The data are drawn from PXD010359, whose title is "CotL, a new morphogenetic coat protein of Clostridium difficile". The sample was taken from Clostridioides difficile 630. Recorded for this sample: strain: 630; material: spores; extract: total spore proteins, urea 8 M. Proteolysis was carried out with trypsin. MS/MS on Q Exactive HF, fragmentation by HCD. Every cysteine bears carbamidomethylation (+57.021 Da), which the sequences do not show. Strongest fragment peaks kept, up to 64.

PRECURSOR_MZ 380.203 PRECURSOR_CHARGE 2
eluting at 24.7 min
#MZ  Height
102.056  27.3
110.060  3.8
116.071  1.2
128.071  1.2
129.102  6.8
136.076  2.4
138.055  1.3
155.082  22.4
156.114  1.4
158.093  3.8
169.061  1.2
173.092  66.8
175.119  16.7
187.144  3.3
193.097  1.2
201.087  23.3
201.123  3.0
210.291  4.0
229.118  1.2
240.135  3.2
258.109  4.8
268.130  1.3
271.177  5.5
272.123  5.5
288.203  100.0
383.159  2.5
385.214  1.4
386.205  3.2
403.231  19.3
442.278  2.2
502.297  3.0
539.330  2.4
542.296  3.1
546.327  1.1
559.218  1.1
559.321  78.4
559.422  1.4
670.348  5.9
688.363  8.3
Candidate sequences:
  AEGVDLR (99%)
Modified residues: none
Molecular formula: C31H54N10O12
Intensity explained: 85%
Backbone bonds with an ion: 6 of 6
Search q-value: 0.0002
Protein's organism: Clostridioides difficile
Matched peaks: 102.056 = imm E, 158.093 = y1-NH3, 173.092 = a2, 175.119 = y1, 201.087 = b2, 201.123 = internal DL-CO, 229.118 = internal DL, 258.109 = b3, 271.177 = y2-NH3, 272.123 = internal GVD, 288.203 = y2, 386.205 = y3-NH3, 403.231 = y3, 502.297 = y4, 542.296 = y5-NH3, 559.321 = y5, 670.348 = y6-H2O, 688.363 = y6